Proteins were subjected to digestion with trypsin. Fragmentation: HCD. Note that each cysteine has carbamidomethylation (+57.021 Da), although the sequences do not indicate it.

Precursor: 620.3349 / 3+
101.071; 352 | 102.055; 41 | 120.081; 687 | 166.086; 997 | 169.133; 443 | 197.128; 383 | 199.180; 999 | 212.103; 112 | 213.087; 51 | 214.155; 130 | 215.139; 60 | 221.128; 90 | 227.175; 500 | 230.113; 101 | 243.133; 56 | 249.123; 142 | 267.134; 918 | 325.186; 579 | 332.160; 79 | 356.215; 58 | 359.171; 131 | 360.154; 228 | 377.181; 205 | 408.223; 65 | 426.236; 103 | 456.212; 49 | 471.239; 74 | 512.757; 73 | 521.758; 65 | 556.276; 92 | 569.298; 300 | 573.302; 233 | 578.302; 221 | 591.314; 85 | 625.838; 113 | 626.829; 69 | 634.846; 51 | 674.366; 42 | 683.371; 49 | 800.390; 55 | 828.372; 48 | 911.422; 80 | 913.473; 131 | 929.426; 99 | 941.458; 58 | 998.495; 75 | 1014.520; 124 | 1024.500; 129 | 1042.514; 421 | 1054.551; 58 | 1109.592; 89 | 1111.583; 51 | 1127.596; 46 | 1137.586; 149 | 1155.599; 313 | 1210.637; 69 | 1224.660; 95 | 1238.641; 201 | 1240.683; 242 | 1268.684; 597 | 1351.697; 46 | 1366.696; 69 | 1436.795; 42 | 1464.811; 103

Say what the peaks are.
199.180 -> a2, 166.086 -> y1, 267.134 -> y2, 120.081 -> immonium F, 1268.684 -> b11, 325.186 -> int. PVQ, 227.175 -> b2, 169.133 -> int. PV-CO, 197.128 -> int. PV, 101.071 -> immonium Q, 1155.599 -> b10, 569.298 -> b10-H2O 2+, 1240.683 -> a11, 573.302 -> y5-H2O, 578.302 -> b10 2+, 377.181 -> y3-H2O, 1137.586 -> b10-H2O, 249.123 -> y2-H2O, 625.838 -> b11-H2O 2+, 212.103 -> int. QT-H2O, 1464.811 -> b13, 426.236 -> int. PVQT, 230.113 -> int. QT, 591.314 -> y5, 471.239 -> b8 2+, 215.139 -> int. IT, 1054.551 -> b9, 356.215 -> b3, 243.133 -> int. LE, 634.846 -> b11 2+, 683.371 -> b12 2+, 674.366 -> b12-H2O 2+, 102.055 -> immonium E

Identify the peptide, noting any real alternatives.
#1 LLEGEENRITIPVQTF - 0.99